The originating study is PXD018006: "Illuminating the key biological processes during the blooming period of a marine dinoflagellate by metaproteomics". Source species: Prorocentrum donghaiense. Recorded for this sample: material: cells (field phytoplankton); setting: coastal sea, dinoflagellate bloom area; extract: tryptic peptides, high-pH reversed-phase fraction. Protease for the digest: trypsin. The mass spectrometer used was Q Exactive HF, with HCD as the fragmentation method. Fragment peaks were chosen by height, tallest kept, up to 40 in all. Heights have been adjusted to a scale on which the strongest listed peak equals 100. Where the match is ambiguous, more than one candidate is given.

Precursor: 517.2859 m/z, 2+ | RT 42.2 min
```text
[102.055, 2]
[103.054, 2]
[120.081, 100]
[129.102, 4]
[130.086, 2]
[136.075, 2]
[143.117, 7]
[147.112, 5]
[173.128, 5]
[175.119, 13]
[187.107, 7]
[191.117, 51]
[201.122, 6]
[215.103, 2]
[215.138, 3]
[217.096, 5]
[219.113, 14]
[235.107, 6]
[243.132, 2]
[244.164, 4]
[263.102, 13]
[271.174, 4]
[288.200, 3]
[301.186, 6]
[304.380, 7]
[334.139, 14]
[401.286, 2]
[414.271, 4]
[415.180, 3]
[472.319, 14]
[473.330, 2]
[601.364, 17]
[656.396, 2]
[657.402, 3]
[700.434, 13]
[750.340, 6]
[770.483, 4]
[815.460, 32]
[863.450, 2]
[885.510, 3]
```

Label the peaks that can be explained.
* 175.119 = y(1)
* 288.200 = y(2)
* 401.286 = y(3)
* 472.319 = y(4)
* 601.364 = y(5)
* 301.186 = y(5) 2+
* 700.434 = y(6)
* 815.460 = y(7)
* 219.113 = b(2)
* 334.139 = b(3)
* 271.174 = y(2)-NH3
* 191.117 = a(2)
* 187.107 = internal DV-CO
* 215.103 = internal DV
* 235.107 = internal FD-CO
* 263.102 = internal FD
* 415.180 = internal DVEA
* 102.055 = imm(E)
* 120.081 = imm(F)

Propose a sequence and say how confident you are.
AFDVEAIIR, probability 99%